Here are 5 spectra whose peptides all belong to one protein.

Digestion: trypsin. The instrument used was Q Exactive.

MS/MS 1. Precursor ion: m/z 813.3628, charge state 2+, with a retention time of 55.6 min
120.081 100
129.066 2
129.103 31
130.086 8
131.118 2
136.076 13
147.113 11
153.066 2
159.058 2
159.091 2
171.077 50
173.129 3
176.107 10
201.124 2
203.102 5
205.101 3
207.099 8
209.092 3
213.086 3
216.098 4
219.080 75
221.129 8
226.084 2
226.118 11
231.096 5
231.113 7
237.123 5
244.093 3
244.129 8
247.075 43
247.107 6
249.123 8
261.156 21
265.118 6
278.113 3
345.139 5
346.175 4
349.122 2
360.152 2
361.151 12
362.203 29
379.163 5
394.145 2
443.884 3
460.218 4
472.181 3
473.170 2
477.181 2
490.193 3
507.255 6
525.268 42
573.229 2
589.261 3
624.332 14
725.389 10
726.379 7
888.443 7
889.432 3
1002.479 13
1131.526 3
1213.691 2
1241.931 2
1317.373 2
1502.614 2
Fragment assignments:
| m/z | ion |
|---|---|
| 147.11 | y1 |
| 261.16 | y2 |
| 362.20 | y3 |
| 525.27 | y4 |
| 624.33 | y5 |
| 725.39 | y6 |
| 888.44 | y7 |
| 1002.48 | y8 |
| 1131.53 | y9 |
| 247.08 | b2 |
| 394.15 | b3 |
| 129.10 | y1-H2O |
| 130.09 | y1-NH3 |
| 244.13 | y2-NH3 |
| 507.26 | y4-H2O |
| 477.18 | b4-H2O |
| 219.08 | a2 |
| 173.13 | TV-CO internal |
| 201.12 | TV internal |
| 203.10 | TE-CO internal |
| 213.09 | TE-H2O internal |
| 216.10 | TN internal |
| 221.13 | FT-CO internal |
| 226.08 | EN-H2O internal |
| 231.10 | TE internal |
| 231.11 | FT-H2O internal |
| 237.12 | YT-CO internal |
| 244.09 | EN internal |
| 247.11 | YT-H2O internal |
| 249.12 | FT internal |
| 265.12 | YT internal |
| 278.11 | NY internal |
| 345.14 | TEN internal |
| 361.15 | NYT-H2O internal |
| 379.16 | NYT internal |
| 120.08 | imm(F) |
| 136.08 | imm(Y) |
Likeliest peptide: DMFTENYTVYTNK (prob. 99%)

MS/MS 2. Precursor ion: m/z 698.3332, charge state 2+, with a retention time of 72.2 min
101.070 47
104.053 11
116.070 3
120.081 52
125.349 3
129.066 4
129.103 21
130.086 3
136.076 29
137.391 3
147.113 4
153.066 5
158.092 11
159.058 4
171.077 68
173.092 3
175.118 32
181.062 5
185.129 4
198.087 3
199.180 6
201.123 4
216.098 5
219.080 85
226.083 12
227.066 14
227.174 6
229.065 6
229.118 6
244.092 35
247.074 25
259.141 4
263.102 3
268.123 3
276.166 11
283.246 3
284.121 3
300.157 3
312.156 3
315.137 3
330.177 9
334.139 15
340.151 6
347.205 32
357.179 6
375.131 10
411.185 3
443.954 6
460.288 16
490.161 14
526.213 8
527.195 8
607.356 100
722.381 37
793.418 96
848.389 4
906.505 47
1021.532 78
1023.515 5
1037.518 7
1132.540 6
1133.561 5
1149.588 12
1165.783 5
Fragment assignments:
| m/z | ion |
|---|---|
| 175.12 | y1 |
| 276.17 | y2 |
| 347.21 | y3 |
| 460.29 | y4 |
| 607.36 | y5 |
| 722.38 | y6 |
| 793.42 | y7 |
| 906.51 | y8 |
| 1021.53 | y9 |
| 1149.59 | y10 |
| 247.07 | b2 |
| 375.13 | b3 |
| 490.16 | b4 |
| 158.09 | y1-NH3 |
| 259.14 | y2-NH3 |
| 330.18 | y3-NH3 |
| 229.07 | b2-H2O |
| 219.08 | a2 |
| 173.09 | AT internal |
| 185.13 | LA internal |
| 201.12 | DL-CO internal |
| 216.10 | QD-CO internal |
| 229.12 | DL internal |
| 244.09 | QD internal |
| 263.10 | DF internal |
| 300.16 | DLA internal |
| 334.14 | ADF internal |
| 357.18 | QDL internal |
| 101.07 | imm(Q) |
| 104.05 | imm(M) |
| 120.08 | imm(F) |
Likeliest peptide: DMQDLADFIATR (prob. 99%)

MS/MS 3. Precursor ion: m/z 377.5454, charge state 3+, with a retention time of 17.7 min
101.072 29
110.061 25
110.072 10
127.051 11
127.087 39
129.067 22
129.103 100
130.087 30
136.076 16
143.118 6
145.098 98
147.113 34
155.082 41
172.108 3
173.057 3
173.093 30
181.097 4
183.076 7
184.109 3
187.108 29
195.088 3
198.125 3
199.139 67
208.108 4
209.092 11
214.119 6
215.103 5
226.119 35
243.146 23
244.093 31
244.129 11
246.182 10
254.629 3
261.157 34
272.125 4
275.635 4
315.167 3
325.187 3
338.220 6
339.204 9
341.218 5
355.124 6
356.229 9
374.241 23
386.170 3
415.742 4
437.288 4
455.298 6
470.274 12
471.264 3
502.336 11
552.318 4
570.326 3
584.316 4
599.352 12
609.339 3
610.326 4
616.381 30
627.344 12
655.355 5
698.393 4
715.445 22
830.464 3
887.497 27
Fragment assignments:
| m/z | ion |
|---|---|
| 147.11 | y1 |
| 261.16 | y2 |
| 374.24 | y3 |
| 502.34 | y4 |
| 616.38 | y5 |
| 715.45 | y6 |
| 415.74 | y7 2+ |
| 887.50 | y8 |
| 173.09 | b2 |
| 244.13 | b3 |
| 129.10 | y1-H2O |
| 130.09 | y1-NH3 |
| 243.15 | y2-H2O |
| 356.23 | y3-H2O |
| 599.35 | y5-NH3 |
| 155.08 | b2-H2O |
| 226.12 | b3-H2O |
| 145.10 | a2 |
| 101.07 | AG-CO internal |
| 129.07 | AG internal |
| 173.06 | GD internal |
| 187.11 | DV-CO internal |
| 214.12 | VN internal |
| 215.10 | DV internal |
| 244.09 | AGD internal |
| 272.13 | GDV internal |
| 386.17 | GDVN internal |
| 455.30 | VNKL internal |
| 470.27 | NKLN internal |
Likeliest peptide: ATAGDVNKLNK (prob. 99%)

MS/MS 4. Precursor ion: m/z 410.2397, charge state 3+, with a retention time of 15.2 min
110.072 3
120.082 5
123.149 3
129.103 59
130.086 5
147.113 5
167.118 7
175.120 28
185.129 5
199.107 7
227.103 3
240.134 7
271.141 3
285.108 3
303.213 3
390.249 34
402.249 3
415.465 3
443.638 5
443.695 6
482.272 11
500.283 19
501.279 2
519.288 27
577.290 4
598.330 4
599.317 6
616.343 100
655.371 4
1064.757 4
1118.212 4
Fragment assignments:
| m/z | ion |
|---|---|
| 175.12 | y1 |
| 303.21 | y2 |
| 390.25 | y3 |
| 519.29 | y4 |
| 616.34 | y5 |
| 500.28 | b5 |
| 501.28 | y4-H2O |
| 598.33 | y5-H2O |
| 599.32 | y5-NH3 |
| 240.13 | b2-NH3 |
| 482.27 | b5-H2O |
| 199.11 | PE-CO internal |
| 227.10 | PE internal |
| 271.14 | QAA internal |
Likeliest peptide: KQAATLPESKR (prob. 99%)

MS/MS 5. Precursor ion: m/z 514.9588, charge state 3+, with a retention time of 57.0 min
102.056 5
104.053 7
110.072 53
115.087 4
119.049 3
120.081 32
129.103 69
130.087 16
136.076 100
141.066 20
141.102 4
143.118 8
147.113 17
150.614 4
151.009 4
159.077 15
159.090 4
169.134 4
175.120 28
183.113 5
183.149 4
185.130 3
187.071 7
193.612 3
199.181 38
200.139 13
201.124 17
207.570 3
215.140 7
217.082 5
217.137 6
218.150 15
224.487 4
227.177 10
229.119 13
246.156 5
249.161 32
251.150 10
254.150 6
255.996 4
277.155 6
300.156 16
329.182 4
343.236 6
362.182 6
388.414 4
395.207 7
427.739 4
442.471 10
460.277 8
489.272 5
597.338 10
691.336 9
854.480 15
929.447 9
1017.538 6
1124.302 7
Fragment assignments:
| m/z | ion |
|---|---|
| 147.11 | y1 |
| 218.15 | y2 |
| 460.28 | y4 |
| 597.34 | y5 |
| 854.48 | y8 |
| 427.74 | y8 2+ |
| 1017.54 | y9 |
| 187.07 | b2 |
| 300.16 | b3 |
| 129.10 | y1-H2O |
| 130.09 | y1-NH3 |
| 200.14 | y2-H2O |
| 201.12 | y2-NH3 |
| 329.18 | y3-H2O |
| 159.08 | a2 |
| 199.18 | LI-CO internal |
| 227.18 | LI internal |
| 229.12 | DL internal |
| 249.16 | LY-CO internal |
| 251.15 | LH internal |
| 277.16 | LY internal |
| 395.21 | SGLH internal |
| 102.06 | imm(E) |
| 110.07 | imm(H) |
| 136.08 | imm(Y) |
Likeliest peptide: ADLILYSGLHLEAK (prob. 99%)

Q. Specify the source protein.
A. Manganese transporter (troA, A0A0B7GTA8, Treponema phagedenis).

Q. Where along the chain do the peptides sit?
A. ATAGDVNKLNK (72-82), ADLILYSGLHLEAK (83-96), DMFTENYTVYTNK (161-173), KQAATLPESKR (183-193), DMQDLADFIATR (229-240).

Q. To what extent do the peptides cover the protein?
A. The coverage comes to 61 of 309 residues, or 20%.